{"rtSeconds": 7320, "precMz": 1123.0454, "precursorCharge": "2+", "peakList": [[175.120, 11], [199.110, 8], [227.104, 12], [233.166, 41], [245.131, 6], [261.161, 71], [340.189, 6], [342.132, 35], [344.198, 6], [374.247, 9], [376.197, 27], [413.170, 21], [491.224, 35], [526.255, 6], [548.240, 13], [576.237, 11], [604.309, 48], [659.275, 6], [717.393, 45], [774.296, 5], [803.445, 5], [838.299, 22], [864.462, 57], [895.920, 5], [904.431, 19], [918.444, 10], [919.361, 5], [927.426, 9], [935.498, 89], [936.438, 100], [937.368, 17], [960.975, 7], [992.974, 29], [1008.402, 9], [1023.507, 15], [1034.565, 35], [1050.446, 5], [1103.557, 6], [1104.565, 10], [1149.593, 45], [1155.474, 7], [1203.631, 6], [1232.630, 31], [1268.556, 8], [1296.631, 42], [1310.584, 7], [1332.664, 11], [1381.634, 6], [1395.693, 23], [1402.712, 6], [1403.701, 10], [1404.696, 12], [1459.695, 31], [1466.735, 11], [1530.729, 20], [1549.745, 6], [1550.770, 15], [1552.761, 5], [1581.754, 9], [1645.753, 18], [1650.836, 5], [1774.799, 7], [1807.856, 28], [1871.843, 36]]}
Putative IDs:
  IFLPEDAYM[Oxidation]DVAFLLDNSR (confidence 99%)
Mods: oxidation on M9 | Monoisotopic mass: 2244.0773 Da | Matched intensity: 80% | Cleavages seen: 16 of 18 | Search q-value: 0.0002 | Observed mass: 2244.076 Da
Explained peaks:
175.120,y1
199.110,internal PE-CO
227.104,internal PE
233.166,a2
261.161,b2
340.189,internal LPE
342.132,internal PED
374.247,b3
376.197,y3
413.170,internal PEDA
491.224,y4
604.309,y5
717.393,y6
864.462,y7
904.431,y16-CH4SO^2+
927.426,y16-H2O^2+
935.498,y8
936.438,y16^2+
960.975,y17-CH4SO^2+
992.974,y17^2+
1034.565,y9
1149.593,y10
1232.630,y11-CH4SO
1296.631,y11
1381.634,b12
1395.693,y12-CH4SO
1459.695,y12
1466.735,y13-CH4SO
1530.729,y13
1581.754,y14-CH4SO
1645.753,y14
1774.799,y15
1807.856,y16-CH4SO
1871.843,y16

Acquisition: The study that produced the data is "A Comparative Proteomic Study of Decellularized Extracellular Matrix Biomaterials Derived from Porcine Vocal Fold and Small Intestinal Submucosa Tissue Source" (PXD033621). Organism of origin: Sus scrofa. Digestion enzyme: trypsin. The mass spectrometer used for acquisition was Orbitrap Fusion.